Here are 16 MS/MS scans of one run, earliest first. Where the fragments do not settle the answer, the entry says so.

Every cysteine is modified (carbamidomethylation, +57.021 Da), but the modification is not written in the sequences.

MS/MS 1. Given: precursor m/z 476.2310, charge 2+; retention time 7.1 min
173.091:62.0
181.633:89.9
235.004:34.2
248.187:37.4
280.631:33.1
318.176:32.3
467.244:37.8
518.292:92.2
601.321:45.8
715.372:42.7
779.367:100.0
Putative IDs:
1. TANM(ox)SLGGGK 0.80
2. anything else 0.20
Ion assignments: 318.176 y4+; 518.292 y6+; 779.367 y8+; 173.091 b2+; 715.372 y8-CH4SO+

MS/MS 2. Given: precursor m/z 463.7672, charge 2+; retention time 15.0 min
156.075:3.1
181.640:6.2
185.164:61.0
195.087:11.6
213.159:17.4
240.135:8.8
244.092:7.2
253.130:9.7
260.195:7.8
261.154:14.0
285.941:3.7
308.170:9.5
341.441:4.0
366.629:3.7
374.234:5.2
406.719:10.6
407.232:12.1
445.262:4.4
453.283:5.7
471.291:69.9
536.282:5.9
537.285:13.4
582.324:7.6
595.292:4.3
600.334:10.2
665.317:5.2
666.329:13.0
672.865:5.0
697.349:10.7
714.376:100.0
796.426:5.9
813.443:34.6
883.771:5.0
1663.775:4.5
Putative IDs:
1. IVNEPLGGK 0.99
Ion assignments: 261.154 y3+; 374.234 y4+; 471.291 y5+; 600.334 y6+; 714.376 y7+; 813.443 y8+; 213.159 b2+; 582.324 y6-H2O+; 697.349 y7-NH3+; 185.164 a2+; 244.092 int. NE

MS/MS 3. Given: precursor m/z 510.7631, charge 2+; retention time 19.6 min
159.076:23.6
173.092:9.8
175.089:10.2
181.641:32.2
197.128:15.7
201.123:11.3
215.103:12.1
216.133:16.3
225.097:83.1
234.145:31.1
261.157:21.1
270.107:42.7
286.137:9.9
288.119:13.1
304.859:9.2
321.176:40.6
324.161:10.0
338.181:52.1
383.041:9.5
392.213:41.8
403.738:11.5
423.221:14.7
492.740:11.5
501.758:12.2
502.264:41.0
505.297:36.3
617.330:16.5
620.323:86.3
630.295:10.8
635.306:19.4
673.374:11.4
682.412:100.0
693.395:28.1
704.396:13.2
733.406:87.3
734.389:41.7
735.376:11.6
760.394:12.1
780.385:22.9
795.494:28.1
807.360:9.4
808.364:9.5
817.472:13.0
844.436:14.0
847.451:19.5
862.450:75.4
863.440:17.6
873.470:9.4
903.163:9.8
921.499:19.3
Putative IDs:
1. GTELDLASSK 0.99
Ion assignments: 234.145 y2+; 321.176 y3+; 392.213 y4+; 505.297 y5+; 620.323 y6+; 733.406 y7+; 862.450 y8+; 159.076 b2+; 288.119 b3+; 216.133 y2-H2O+; 844.436 y8-H2O+; 423.221 y8-NH3++; 270.107 b3-H2O+; 501.758 prec-H2O++

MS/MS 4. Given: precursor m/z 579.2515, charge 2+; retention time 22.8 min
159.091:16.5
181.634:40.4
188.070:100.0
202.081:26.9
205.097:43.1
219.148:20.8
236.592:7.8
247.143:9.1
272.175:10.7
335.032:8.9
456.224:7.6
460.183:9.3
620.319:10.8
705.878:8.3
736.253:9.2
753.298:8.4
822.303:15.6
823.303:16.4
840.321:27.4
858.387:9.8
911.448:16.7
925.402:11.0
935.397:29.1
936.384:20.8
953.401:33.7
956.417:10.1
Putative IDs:
1. SNNGNHESLW 0.80
2. anything else 0.20
Ion assignments: 205.097 y1+; 956.417 y8+; 202.081 b2+; 753.298 b7+; 840.321 b8+; 953.401 b9+; 736.253 b7-NH3+; 822.303 b8-H2O+; 823.303 b8-NH3+; 935.397 b9-H2O+; 936.384 b9-NH3+; 159.091 immonium W

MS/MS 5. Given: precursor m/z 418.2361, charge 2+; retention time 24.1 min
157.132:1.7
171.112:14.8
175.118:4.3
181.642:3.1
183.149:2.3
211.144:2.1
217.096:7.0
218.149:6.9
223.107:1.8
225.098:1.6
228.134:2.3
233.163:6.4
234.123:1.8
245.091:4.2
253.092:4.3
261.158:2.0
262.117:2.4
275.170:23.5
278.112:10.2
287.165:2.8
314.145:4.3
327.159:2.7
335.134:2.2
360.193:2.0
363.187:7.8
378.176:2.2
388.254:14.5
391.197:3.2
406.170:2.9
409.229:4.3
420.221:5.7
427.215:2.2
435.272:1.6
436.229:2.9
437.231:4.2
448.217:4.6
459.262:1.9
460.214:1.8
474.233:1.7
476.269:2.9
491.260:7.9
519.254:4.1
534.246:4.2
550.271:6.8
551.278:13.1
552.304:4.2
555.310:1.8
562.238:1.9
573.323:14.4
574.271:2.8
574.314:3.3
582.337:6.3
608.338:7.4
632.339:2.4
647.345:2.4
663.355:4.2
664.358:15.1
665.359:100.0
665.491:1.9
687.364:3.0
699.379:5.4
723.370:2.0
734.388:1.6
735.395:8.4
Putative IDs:
1. GLGGYLGAK 0.98
Ion assignments: 218.149 y2+; 275.170 y3+; 388.254 y4+; 608.338 y6+; 665.359 y7+; 171.112 b2+; 228.134 b3+; 448.217 b5+; 420.221 a5+; 409.229 prec-H2O++; 278.112 int. GGY; 391.197 int. LGGY

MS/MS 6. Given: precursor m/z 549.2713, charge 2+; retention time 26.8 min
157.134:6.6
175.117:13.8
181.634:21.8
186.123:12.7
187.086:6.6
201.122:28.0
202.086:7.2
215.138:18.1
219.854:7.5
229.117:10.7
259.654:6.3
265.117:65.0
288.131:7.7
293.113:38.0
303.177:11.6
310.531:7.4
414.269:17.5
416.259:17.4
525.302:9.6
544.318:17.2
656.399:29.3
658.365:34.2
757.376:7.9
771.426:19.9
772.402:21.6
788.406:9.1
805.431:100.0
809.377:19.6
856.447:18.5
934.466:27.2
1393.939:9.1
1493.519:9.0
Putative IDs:
1. YEFNQLQR 0.99
Ion assignments: 175.117 y1+; 303.177 y2+; 416.259 y3+; 544.318 y4+; 658.365 y5+; 805.431 y6+; 934.466 y7+; 293.113 b2+; 788.406 y6-NH3+; 265.117 a2+

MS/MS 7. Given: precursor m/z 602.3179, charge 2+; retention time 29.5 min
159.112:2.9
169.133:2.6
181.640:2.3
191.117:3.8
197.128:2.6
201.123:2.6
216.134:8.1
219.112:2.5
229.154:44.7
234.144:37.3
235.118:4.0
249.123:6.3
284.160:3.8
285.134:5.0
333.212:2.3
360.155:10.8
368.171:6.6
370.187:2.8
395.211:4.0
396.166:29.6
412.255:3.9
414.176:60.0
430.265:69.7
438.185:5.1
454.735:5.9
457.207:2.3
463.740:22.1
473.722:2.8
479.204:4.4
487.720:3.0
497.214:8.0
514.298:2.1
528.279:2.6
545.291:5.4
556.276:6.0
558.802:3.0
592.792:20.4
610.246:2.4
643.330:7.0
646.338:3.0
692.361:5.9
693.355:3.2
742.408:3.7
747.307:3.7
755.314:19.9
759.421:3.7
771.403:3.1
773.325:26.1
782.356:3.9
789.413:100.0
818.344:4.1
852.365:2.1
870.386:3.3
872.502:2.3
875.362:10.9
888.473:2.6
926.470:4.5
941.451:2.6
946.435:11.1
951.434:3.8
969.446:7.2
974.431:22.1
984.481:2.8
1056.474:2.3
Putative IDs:
1. SPM(ox)LISEVSPK 0.25
2. anything else 0.75
Ion assignments: 430.265 y4+; 646.338 y6+; 759.421 y7+; 872.502 y8+; 558.802 y10++; 412.255 y4-H2O+; 742.408 y7-NH3+

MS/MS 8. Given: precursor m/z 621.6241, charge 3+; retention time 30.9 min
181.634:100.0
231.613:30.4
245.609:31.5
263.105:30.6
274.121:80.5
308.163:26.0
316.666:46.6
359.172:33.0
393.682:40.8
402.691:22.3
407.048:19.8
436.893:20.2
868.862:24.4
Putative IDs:
1. HGTGHGIGSFLNVHEGPM(ox) 0.70
2. anything else 0.30
Ion assignments: 263.105 y2+; 245.609 b5++; 274.121 b6++; 359.172 b8++; 402.691 b9++; 393.682 b9-H2O++

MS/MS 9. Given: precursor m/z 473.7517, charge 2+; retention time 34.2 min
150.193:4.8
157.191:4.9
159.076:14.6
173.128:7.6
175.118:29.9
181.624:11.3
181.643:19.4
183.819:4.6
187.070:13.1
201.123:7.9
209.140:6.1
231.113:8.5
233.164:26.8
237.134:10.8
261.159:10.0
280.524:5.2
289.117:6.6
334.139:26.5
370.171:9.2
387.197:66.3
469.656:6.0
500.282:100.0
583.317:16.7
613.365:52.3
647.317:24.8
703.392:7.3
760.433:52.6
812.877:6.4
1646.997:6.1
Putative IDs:
1. GEFILPDR 0.99
Ion assignments: 175.118 y1+; 387.197 y3+; 500.282 y4+; 613.365 y5+; 760.433 y6+; 187.070 b2+; 334.139 b3+; 370.171 y3-NH3+; 159.076 a2+; 233.164 int. FI-CO; 261.159 int. FI

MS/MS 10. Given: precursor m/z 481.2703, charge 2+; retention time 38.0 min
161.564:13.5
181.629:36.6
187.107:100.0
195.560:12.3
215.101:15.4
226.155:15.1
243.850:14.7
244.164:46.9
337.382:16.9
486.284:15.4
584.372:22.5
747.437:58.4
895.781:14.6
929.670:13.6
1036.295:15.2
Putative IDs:
1. DVYGGILPK 0.80
2. anything else 0.20
Ion assignments: 244.164 y2+; 584.372 y6+; 747.437 y7+; 215.101 b2+; 226.155 y2-H2O+; 187.107 a2+

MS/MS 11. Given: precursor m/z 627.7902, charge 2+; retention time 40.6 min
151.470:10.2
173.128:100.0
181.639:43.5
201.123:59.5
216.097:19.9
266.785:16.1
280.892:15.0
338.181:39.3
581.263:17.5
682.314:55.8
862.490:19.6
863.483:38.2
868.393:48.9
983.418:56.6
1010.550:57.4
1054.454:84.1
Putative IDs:
1. SLADWTQDYR 0.99
Ion assignments: 338.181 y2+; 581.263 y4+; 682.314 y5+; 868.393 y6+; 983.418 y7+; 1054.454 y8+; 201.123 b2+; 173.128 a2+

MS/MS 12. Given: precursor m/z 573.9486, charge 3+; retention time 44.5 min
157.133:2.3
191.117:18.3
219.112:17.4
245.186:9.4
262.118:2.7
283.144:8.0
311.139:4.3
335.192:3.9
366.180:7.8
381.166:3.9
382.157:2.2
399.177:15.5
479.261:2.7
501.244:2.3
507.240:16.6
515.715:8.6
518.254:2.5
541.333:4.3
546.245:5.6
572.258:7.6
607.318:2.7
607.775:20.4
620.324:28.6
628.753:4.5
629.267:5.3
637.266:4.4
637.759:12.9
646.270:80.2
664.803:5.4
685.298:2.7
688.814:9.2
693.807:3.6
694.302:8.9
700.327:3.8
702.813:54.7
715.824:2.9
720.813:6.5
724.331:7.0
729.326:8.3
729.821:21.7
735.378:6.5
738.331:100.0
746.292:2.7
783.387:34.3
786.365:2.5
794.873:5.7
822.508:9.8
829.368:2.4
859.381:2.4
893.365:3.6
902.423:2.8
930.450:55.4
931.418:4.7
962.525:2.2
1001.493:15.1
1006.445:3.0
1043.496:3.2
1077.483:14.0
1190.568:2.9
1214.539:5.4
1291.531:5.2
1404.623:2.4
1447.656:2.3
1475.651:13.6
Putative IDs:
1. FNHFTEERDDIAIL 0.99
Ion assignments: 245.186 y2+; 262.118 b2+; 399.177 b3+; 546.245 b4+; 1291.531 b10+; 646.270 b10++; 1404.623 b11+; 702.813 b11++; 1475.651 b12+; 738.331 b12++; 794.873 b13++; 381.166 b3-H2O+; 637.266 b10-H2O++; 637.759 b10-NH3++; 693.807 b11-H2O++; 694.302 b11-NH3++; 729.326 b12-H2O++; 729.821 b12-NH3++; 786.365 b13-NH3++; 518.254 a4+; 1447.656 a12+

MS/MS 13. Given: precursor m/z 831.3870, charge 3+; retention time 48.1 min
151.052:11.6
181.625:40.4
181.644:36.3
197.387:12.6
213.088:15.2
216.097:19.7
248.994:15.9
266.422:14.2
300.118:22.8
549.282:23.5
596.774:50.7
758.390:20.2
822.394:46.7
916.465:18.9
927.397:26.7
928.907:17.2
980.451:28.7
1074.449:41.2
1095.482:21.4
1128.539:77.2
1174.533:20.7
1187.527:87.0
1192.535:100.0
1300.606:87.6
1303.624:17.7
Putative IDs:
1. SQASSAEHEFLIPDSASWQM(ox)VR 0.90
Ion assignments: 549.282 y4+; 822.394 y6+; 980.451 y8+; 1095.482 y9+; 1192.535 y10+; 596.774 y10++; 216.097 b2+; 1074.449 b10+; 1187.527 b11+; 1300.606 b12+; 758.390 y6-CH4SO+; 916.465 y8-CH4SO+; 1128.539 y10-CH4SO+; 1174.533 y10-H2O+; 213.088 int. PD; 300.118 int. PDS

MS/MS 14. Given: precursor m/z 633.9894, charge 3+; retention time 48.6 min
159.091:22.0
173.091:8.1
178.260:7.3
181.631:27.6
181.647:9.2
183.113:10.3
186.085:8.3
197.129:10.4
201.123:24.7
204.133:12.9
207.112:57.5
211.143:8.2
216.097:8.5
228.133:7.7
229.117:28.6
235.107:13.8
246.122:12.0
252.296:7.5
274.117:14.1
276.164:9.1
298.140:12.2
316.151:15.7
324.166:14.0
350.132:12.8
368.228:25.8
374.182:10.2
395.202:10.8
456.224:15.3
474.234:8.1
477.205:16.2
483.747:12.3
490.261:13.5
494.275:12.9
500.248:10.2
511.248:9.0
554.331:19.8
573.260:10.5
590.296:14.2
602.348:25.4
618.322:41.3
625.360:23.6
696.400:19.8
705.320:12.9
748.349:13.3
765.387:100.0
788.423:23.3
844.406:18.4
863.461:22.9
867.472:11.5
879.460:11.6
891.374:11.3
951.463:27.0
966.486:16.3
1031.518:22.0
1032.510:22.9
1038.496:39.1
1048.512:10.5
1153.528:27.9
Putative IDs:
1. FSQNIDLSQGNAASVHVL 0.99
Ion assignments: 368.228 y3+; 554.331 y5+; 625.360 y6+; 696.400 y7+; 867.472 y9+; 235.107 b2+; 477.205 b4+; 590.296 b5+; 705.320 b6+; 573.260 b5-NH3+; 207.112 a2+; 298.140 int. DLS-H2O; 316.151 int. DLS; 324.166 int. SVH; 395.202 int. ASVH

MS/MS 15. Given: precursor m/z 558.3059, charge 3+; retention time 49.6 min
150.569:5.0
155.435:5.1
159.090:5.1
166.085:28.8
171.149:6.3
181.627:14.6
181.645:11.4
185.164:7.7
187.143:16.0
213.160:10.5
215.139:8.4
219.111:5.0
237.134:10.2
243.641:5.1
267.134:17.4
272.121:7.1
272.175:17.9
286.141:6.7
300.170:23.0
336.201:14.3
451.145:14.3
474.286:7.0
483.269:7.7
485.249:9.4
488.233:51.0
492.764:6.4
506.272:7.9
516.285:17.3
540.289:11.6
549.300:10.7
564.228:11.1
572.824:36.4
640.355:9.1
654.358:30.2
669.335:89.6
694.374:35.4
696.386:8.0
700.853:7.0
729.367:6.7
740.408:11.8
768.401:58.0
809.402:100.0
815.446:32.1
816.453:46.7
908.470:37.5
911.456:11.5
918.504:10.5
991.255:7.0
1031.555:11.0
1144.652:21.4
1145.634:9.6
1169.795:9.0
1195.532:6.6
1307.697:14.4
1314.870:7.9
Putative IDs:
1. VILHERPDAIYVTF 0.90
Ion assignments: 166.085 y1+; 267.134 y2+; 213.160 b2+; 1031.555 b9+; 516.285 b9++; 1144.652 b10+; 572.824 b10++; 1307.697 b11+; 654.358 b11++; 185.164 a2+

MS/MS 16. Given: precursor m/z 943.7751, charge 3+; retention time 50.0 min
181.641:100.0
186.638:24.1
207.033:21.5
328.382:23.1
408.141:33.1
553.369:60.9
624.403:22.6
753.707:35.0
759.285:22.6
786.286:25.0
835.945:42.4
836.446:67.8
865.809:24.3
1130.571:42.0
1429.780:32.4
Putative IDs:
1. YDEYPWM(ox)GTPGSPNVGDVSHAPPLVK 0.60
2. anything else 0.40
Ion assignments: 553.369 y5+; 624.403 y6+; 1429.780 y14+; 835.945 y17++; 408.141 b3+; 836.446 y17++ isotope

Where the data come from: Material from Saccharomyces cerevisiae was analysed. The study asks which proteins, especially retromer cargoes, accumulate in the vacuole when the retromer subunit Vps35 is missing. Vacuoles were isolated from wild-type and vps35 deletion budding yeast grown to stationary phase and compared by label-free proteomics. Sample conditions: strain: BY4741; material: isolated vacuoles; genotype: wild type; time: stationary phase. The proteins underwent trypsin digestion. The instrument was Orbitrap Eclipse, and the fragmentation method was HCD.